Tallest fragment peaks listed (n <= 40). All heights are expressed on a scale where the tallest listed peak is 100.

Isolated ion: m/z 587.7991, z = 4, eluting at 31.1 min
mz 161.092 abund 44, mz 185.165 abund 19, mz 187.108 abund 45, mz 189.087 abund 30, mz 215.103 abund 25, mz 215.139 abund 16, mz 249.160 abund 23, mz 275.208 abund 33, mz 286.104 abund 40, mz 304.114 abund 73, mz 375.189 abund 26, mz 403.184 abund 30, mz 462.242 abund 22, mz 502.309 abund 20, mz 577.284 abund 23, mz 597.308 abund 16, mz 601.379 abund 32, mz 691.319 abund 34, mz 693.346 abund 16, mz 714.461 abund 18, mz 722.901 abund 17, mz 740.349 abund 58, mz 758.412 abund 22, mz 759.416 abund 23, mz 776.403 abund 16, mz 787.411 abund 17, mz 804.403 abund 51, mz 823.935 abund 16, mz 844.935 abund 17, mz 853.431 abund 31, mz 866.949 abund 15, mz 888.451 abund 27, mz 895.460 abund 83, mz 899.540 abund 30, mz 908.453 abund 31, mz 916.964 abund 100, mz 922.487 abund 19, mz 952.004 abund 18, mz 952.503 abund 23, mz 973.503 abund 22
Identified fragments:
* 275.208 = y2 +KK
* 722.901 = y12++
* 844.935 = y14++ +DE
* 888.451 = y15++ +S
* 916.964 = y16++ +G
* 973.503 = y17++ +I
* 189.087 = b2 +TS
* 304.114 = b3 +D
* 403.184 = b4 +V
* 187.108 = y3-NH3++
* 908.453 = y16-NH3++
* 286.104 = b3-H2O
* 161.092 = a2
* 375.189 = a4
* 215.103 = internal-DV
* 215.139 = internal-TL
Best candidate: TSDVIGSDEGTHFTLQVK(carb)DKK [30%]

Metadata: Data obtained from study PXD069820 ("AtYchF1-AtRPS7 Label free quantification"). The specimen is from Arabidopsis thaliana. Total protein from 11-day-old whole seedlings, chloroform-methanol precipitation, urea lysis, DTT/iodoacetamide, overnight tryptic digestion, C18 desalting; label-free LC-MS/MS on an Orbitrap Fusion Lumos. Sample details: material: whole seedlings; time: 11 days old. The proteins had been digested by trypsin. Instrument and fragmentation method: Orbitrap Fusion Lumos, HCD.